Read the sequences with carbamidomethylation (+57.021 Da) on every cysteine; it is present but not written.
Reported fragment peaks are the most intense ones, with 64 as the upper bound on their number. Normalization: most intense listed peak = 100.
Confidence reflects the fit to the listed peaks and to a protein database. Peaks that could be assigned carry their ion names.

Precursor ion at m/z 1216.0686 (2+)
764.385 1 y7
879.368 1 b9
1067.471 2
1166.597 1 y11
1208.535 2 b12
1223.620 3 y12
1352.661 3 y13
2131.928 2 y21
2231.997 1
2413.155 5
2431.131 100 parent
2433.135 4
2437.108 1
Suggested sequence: VTVSCSGGMSLEGPSAFLCGSSLK - strong, 90%
Chemical formula: C101H167N27O36S3 | Intensity explained: 89% | Cleavages seen: 6 of 23 | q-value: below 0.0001 | Protein match: Complement component C7 (C7, P10643) | Protein's organism: Homo sapiens | Measured neutral mass: 2430.123 Da | Order not shown by the fragments: V1-V3, S4-M9, S10-L11, P14-F17, L18-K24

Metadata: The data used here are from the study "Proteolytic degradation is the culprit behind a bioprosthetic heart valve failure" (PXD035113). Biological source: Homo sapiens. The enzyme used for digestion was trypsin. The instrument in this experiment was maXis.